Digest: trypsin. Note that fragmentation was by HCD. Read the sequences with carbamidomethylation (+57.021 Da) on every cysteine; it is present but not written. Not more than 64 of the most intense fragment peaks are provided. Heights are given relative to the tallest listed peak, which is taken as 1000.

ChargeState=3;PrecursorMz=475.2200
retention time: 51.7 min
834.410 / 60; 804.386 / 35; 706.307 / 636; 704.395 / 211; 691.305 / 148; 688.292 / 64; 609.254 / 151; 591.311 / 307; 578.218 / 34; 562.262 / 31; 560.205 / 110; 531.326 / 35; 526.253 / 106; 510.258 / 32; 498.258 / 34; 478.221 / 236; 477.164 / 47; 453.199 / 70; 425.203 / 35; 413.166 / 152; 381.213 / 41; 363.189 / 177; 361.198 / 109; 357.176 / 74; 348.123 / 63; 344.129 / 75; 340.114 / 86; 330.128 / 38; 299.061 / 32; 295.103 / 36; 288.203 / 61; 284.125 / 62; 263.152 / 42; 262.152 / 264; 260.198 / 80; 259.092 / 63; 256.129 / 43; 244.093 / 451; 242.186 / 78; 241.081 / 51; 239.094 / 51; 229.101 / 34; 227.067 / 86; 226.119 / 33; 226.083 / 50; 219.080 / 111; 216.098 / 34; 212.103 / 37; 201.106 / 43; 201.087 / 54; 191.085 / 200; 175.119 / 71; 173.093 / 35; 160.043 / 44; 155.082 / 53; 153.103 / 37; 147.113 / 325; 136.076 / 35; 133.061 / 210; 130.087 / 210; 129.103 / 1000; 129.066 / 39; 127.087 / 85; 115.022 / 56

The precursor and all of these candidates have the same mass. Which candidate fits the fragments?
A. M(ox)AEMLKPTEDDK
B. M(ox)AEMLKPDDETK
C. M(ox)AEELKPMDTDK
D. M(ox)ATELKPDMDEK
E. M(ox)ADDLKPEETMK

C.

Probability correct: 99%
Peak assignments: 129.103: y1-H2O; 130.087: y1-NH3; 147.113: y1; 155.082: b2-CH4SO; 173.093: y3-H2O^2; 191.085: a2; 219.080: b2; 284.125: b3-CH4SO; 330.128: int. AEE; 344.129: int. PMD; 348.123: b3; 363.189: y3; 413.166: b4-CH4SO; 477.164: b4; 478.221: y4; 526.253: b5-CH4SO; 560.205: int. PMDTD; 609.254: y5; 688.292: y6-H2O; 706.307: y6; 834.410: y7